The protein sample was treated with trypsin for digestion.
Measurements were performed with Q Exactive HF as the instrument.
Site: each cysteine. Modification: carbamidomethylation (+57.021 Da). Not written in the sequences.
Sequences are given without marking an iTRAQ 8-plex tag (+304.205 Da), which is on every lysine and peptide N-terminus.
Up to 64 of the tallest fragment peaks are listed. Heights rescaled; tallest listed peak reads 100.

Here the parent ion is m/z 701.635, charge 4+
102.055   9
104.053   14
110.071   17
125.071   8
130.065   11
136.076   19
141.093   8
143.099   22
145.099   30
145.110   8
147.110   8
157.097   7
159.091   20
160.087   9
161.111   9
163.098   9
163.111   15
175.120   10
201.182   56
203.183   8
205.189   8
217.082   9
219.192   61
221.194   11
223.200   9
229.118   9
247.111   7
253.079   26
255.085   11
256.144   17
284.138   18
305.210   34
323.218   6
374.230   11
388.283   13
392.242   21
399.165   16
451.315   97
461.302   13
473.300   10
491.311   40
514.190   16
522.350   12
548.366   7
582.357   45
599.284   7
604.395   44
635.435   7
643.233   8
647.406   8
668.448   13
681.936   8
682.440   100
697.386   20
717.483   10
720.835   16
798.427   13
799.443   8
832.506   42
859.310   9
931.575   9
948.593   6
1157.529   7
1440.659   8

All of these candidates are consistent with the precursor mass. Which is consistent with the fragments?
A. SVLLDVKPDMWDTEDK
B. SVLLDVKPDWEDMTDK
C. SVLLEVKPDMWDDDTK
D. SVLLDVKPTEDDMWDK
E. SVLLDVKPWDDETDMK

E, which is SVLLDVKPWDDETDMK.

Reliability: high, 99%
Peaks accounted for: 102.06 = immonium E | 104.05 = immonium M | 159.09 = immonium W | 217.08 = TD internal | 229.12 = LD internal | 256.14 = PW-CO internal | 284.14 = PW internal | 305.21 = cleaved tag | 392.24 = b1 | 399.17 = PWD internal | 451.32 = y1 | 473.30 = b2-H2O | 491.31 = b2 | 514.19 = PWDD internal | 582.36 = y2 | 604.40 = b3 | 643.23 = PWDDE internal | 647.41 = DVK internal | 682.44 = b7++ | 697.39 = y3 | 717.48 = b4 | 720.84 = y9++ | 798.43 = y4 | 832.51 = b5 | 931.58 = b6 | 1157.53 = y7 | 1440.66 = y9